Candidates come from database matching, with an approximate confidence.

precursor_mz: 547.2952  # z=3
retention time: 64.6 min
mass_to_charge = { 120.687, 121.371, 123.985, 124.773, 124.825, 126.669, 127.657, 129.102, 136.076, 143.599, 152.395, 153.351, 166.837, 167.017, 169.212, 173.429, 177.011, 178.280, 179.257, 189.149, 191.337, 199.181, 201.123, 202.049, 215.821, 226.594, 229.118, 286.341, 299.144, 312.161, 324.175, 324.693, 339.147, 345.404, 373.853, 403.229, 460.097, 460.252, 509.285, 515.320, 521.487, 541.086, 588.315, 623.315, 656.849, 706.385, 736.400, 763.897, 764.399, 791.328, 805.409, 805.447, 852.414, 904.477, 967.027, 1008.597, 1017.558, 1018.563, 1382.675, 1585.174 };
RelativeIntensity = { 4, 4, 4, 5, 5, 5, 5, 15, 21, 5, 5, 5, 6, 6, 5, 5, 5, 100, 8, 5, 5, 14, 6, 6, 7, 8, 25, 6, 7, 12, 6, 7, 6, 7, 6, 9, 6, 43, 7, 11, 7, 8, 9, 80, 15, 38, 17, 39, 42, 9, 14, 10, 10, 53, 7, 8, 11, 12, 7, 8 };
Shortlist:
1) IDVSKFDVIYGGAQK | near certain, 99%
PTMs: none | Formula: C75H118N18O23 | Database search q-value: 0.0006 | Protein: Phosphoserine aminotransferase (serC, P80862) | Position in protein: 180-194 | Organism: Bacillus subtilis | Precursor neutral mass: 1638.864 Da | Residues the ladder does not order: S4-D7, G12-K15
Peak assignments: 129.102 [y1-H2O]; 136.076 [imm(Y)]; 201.123 [a2]; 229.118 [b2]; 312.161 [y6++]; 403.229 [y4]; 460.252 [y5]; 509.285 [b9++]; 623.315 [y6]; 656.849 [y12++]; 706.385 [y13++]; 736.400 [y7]; 763.897 [y14++]; 764.399 [y14++ M+1]; 805.409 [b7]; 904.477 [b8]; 1017.558 [b9]; 1018.563 [b9 M+1]

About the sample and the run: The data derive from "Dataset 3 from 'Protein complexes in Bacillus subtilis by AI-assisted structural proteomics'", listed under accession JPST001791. The biological source of the sample is Bacillus subtilis subsp. subtilis str. 168. Conditions of this sample: strain: 168; material: cells, soluble proteome; treatment: in-cell crosslinking with DSSO; extract: crosslinked peptides enriched by cation exchange and size exclusion chromatography. The peptides result from digestion with trypsin. Data acquired on Orbitrap Fusion Lumos.